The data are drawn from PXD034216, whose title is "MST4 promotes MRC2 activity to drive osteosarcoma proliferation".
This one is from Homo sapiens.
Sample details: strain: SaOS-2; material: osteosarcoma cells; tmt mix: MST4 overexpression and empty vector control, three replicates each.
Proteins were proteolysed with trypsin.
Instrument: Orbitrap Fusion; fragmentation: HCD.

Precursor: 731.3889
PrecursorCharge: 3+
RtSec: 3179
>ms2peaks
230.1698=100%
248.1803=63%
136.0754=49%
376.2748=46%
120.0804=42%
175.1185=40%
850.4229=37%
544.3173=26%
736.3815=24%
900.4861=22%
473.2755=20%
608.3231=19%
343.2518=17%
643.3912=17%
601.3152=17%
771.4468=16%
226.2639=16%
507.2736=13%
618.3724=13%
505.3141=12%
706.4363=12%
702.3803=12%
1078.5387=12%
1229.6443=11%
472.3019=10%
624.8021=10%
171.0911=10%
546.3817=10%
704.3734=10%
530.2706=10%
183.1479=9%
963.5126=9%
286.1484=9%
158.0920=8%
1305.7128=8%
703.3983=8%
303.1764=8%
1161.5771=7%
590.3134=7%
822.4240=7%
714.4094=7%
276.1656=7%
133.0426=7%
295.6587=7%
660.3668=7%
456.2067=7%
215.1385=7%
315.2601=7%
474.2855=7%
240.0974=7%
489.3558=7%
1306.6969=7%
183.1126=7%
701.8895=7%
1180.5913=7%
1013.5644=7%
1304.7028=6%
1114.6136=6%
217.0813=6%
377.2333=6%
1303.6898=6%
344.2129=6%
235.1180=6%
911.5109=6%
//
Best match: [TMT6plex]-NYTQNIDTLEQVAGIQR (prob. 0.99)
Theoretical neutral mass: 2191.1436 Da; Backbone bonds with an ion: 15 of 16; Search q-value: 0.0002; Protein match: NAD-dependent protein deacetylase sirtuin-1 (SIRT1, Q96EB6); Position in protein: 342-358; Organism: Homo sapiens; Neutral mass: 2191.145 Da; Residues whose order the peaks leave open: G14-I15
Marked peaks: cleaved tag (230.17), Y immonium (136.08), y1 (175.12), b5 (850.42), y5 (544.32), b4 (736.38), y8 (900.49), y4 (473.28), b3 (608.32), y6 (643.39), y7 (771.45), b2 (507.27), b7 (1078.54), y11 (1229.64), b6 (963.51), y2-NH3 (286.15), y1-NH3 (158.09), y2 (303.18), b8-H2O (1161.58), b3-H2O (590.31), a5 (822.42), y9 (1013.56), y10 (1114.61), b1 (344.21)